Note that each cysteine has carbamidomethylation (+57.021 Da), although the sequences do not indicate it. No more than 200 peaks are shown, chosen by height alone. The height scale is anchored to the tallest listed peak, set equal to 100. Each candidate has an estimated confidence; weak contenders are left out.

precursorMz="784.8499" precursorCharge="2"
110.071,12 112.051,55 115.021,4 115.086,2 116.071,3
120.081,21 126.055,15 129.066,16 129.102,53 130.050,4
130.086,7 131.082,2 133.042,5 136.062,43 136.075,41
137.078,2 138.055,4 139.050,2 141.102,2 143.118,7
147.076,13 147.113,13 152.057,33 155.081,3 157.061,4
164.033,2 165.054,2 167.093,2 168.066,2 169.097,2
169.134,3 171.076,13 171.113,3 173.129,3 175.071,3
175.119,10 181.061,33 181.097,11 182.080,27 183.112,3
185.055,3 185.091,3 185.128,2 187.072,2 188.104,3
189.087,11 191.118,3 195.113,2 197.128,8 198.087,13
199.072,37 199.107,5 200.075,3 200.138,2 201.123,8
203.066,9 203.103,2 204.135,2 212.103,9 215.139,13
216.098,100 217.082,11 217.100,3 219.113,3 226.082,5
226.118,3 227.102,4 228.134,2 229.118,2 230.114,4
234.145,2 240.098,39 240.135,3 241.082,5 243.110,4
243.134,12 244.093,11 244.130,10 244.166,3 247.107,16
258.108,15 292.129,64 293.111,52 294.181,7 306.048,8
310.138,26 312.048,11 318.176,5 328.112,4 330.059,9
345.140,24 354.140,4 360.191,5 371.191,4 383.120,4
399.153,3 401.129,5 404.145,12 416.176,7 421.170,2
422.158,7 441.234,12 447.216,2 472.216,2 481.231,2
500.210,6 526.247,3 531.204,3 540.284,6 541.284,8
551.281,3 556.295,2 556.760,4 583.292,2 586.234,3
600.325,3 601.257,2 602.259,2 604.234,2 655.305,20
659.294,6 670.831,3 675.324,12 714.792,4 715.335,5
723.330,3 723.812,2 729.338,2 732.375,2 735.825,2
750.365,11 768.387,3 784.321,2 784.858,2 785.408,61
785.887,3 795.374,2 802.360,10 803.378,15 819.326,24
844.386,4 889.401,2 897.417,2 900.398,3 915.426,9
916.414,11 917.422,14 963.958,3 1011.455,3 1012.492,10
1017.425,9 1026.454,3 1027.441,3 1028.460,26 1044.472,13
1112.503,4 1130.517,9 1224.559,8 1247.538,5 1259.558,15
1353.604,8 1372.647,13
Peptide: QDAEPMFWEIM[Oxidation]R
ID confidence: 0.85
Not ruled out: nothing close
Modifications: oxidation on M11; Formula: C69H101N17O21S2; Monoisotopic mass: 1567.6799 Da; Error: +3.4 ppm; Share of listed intensity explained: 14%; Protein match: Guanine nucleotide exchange factor for Rab-3A (Rab3il1, Q8VDV3); Location: 355-366
Matched peaks: 175.119 y1, 750.365 y5, 897.417 y6, 1028.460 y7, 244.093 b2, 819.326 b7, 1247.538 b10, 1011.455 y7-NH3, 226.082 b2-H2O, 216.098 a2, 120.081 immonium F, 217.100 a2+i

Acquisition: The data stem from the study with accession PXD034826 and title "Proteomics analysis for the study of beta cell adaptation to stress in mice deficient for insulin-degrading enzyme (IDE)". In terms of species, the sample is from Mus musculus. Proteins were subjected to digestion with trypsin. The instrument was timsTOF. Peaks come from MaxQuant's processed lists, in which most multiply charged fragments are given as 1+.